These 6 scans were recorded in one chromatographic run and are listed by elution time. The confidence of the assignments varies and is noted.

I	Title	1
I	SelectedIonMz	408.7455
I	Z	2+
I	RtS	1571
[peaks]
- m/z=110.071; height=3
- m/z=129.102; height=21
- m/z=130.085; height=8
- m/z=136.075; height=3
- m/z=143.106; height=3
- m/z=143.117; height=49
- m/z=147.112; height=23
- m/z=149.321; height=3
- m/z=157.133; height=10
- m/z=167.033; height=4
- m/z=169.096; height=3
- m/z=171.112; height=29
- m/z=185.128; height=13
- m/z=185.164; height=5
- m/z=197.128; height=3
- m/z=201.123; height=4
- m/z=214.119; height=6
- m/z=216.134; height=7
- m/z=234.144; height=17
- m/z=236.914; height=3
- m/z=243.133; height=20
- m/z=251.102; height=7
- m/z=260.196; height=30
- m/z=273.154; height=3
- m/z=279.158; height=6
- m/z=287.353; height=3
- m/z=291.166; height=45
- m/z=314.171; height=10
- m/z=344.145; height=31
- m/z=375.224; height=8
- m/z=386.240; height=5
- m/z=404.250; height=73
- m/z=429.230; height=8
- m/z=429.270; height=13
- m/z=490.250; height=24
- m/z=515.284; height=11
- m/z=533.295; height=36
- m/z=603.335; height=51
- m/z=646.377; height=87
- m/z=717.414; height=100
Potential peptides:
  VALELGSK [very high]
PTMs: none; Neutral mass: 815.476 Da; Stretches of unproven order: none
Peak annotations:
* 147.112 = y1
* 234.144 = y2
* 291.166 = y3
* 404.250 = y4
* 533.295 = y5
* 646.377 = y6
* 717.414 = y7
* 171.112 = b2
* 129.102 = y1-H2O
* 130.085 = y1-NH3
* 216.134 = y2-H2O
* 273.154 = y3-H2O
* 386.240 = y4-H2O
* 515.284 = y5-H2O
* 143.117 = a2
* 157.133 = int(AL-CO)
* 185.128 = int(AL)
* 243.133 = int(LE)
* 314.171 = int(ALE)

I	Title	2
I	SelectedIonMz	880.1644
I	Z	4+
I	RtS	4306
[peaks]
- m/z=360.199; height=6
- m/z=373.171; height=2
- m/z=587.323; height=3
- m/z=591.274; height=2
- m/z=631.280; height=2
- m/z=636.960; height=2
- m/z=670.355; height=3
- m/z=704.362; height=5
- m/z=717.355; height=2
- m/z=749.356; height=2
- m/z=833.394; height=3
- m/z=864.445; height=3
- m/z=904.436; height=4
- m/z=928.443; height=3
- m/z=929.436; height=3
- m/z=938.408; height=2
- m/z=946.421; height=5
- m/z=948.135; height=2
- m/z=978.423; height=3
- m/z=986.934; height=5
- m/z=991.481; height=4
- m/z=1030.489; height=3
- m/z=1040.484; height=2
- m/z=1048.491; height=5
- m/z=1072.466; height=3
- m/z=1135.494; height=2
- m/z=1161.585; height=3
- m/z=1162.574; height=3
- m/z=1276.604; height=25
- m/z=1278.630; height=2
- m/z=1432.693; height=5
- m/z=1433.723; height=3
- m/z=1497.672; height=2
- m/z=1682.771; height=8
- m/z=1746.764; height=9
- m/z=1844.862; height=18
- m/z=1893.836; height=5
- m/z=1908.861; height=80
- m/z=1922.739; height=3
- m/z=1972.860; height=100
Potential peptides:
  YPTTQIEASGLDVGLPEGQM[+15.9949]GNSEVGHM[+15.9949]NIGAGR [high]
PTMs: oxidation on M20 and oxidation on M28; Neutral mass: 3516.628 Da; Stretches of unproven order: Y1-Q5, E7-A8, V13-G14, G18-V25, G26-M28, N29-I30, G31-R34
Peak annotations:
* 360.199 = y4
* 587.323 = y6
* 928.443 = y9
* 1746.764 = y17
* 938.408 = y18++
* 1972.860 = y19
* 986.934 = y19++
* 591.274 = b5
* 704.362 = b6
* 904.436 = b8
* 991.481 = b9
* 1048.491 = b10
* 1161.585 = b11
* 1276.604 = b12
* 1432.693 = b14
* 864.445 = y9-CH4SO
* 1682.771 = y17-CH4SO
* 1908.861 = y19-CH4SO
* 978.423 = y19-NH3++
* 1030.489 = b10-H2O
* 373.171 = int(SGLD)

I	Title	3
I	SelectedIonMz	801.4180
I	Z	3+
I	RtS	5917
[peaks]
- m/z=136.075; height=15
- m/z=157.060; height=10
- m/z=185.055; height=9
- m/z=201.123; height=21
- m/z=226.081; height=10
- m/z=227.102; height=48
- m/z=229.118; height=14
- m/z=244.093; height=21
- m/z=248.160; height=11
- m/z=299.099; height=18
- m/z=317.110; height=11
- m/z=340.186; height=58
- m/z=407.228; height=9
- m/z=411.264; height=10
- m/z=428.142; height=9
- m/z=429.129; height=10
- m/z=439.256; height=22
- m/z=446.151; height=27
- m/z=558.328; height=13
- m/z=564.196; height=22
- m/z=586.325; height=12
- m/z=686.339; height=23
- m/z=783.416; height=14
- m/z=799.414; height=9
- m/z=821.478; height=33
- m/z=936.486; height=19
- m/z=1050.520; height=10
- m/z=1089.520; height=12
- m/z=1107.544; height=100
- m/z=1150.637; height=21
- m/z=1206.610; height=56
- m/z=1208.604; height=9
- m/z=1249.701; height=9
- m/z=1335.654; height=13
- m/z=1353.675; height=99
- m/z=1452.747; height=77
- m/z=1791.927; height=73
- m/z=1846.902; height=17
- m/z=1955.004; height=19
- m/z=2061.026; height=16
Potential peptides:
  EVITITDDEHVESIPSLTYIK [high]
PTMs: none; Neutral mass: 2401.232 Da; Stretches of unproven order: E1-V2, T4-I5, T6-H10, E12-I14, P15-K21
Peak annotations:
* 821.478 = y7
* 1150.637 = y10
* 1249.701 = y11
* 1846.902 = y16
* 2061.026 = y18
* 229.118 = b2
* 201.123 = a2
* 136.075 = Y immonium

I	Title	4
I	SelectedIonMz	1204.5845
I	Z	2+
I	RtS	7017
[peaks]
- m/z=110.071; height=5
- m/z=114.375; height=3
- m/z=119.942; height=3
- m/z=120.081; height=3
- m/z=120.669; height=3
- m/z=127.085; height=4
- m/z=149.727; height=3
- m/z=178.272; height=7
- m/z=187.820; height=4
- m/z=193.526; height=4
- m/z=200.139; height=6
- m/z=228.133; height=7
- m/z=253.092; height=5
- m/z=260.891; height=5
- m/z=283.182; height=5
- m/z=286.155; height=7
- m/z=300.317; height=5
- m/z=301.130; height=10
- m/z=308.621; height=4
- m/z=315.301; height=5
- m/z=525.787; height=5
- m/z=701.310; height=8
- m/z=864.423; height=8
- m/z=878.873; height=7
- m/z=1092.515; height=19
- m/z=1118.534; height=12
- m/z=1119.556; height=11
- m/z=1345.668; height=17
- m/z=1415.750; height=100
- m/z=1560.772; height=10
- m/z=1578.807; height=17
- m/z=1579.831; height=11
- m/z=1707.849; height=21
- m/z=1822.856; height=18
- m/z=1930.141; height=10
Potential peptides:
  VWYHDEYPLIEVGEFELNR [high]
PTMs: none; Neutral mass: 2407.154 Da; Stretches of unproven order: V1-W2, Y3-H4, P8-I10, E11-V12, G13-R19
Peak annotations:
* 864.423 = y7
* 1092.515 = y9
* 1415.750 = y12
* 1578.807 = y13
* 1707.849 = y14
* 1822.856 = y15
* 286.155 = b2
* 701.310 = b5
* 200.139 = int(LN-CO)
* 228.133 = int(LN)
* 253.092 = int(HD)
* 301.130 = int(YH)
* 110.071 = H immonium
* 120.081 = F immonium

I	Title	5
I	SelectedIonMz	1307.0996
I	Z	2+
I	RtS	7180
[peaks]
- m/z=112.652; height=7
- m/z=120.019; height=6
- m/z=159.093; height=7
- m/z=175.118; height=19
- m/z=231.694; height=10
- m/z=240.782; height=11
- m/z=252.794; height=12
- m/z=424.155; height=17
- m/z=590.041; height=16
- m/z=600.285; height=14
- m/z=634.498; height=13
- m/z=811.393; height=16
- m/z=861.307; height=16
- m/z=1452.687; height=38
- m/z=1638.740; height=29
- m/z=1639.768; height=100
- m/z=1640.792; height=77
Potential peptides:
  IEGNFWDIGEGPSGPNTEIFYDR [low]
Neutral mass: 2612.185 Da
Peak annotations:
* 175.118 = y1
* 600.285 = y4
* 1452.687 = y13
* 1638.740 = y15
* 159.093 = W immonium

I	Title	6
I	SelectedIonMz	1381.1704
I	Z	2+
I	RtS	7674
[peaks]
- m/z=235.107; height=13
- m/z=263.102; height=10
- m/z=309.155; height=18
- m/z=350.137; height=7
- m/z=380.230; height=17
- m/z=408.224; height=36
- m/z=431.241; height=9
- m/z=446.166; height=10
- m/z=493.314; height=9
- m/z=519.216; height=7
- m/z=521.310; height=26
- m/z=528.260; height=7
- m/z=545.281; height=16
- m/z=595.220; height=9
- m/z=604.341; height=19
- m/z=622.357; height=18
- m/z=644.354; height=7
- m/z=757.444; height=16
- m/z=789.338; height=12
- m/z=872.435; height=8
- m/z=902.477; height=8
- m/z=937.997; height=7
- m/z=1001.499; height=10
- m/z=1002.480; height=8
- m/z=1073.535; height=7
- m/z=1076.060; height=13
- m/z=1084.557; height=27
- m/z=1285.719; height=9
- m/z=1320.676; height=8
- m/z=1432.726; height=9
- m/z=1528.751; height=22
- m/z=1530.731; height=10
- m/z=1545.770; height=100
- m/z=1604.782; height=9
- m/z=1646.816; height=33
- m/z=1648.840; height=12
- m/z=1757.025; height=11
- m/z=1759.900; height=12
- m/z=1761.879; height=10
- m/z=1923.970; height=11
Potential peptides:
  DFSNMPPNVLTPQTFAEDIVNHFK [very high]
PTMs: none; Neutral mass: 2760.326 Da; Stretches of unproven order: D1-F2, N4-M5, N8-V9, P12-Q13, T14-A16, E17-D18, H22-K24
Peak annotations:
* 431.241 = y3
* 545.281 = y4
* 644.354 = y5
* 757.444 = y6
* 1001.499 = y8
* 1320.676 = y11
* 1545.770 = y13
* 1646.816 = y14
* 1759.900 = y15
* 263.102 = b2
* 350.137 = b3
* 595.220 = b5
* 789.338 = b7
* 528.260 = y4-NH3
* 1528.751 = y13-NH3
* 446.166 = b4-H2O
* 235.107 = a2
* 309.155 = int(PPN)
* 408.224 = int(PPNV)
* 521.310 = int(PPNVL)
* 622.357 = int(PPNVLT)

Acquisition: Sample species: Staphylococcus aureus. The study asks how Staphylococcus aureus maintains population fitness in stationary phase after growth with excess glucose, proposing that acetate-induced protein damage triggers ClpXP-dependent cell death by degrading antioxidant capacity. Proteomes of a clpP mutant and wild type were compared in stationary phase, with three biological replicates per group. The proteins were cleaved with trypsin. The experiment used Orbitrap Fusion Lumos as its mass spectrometer.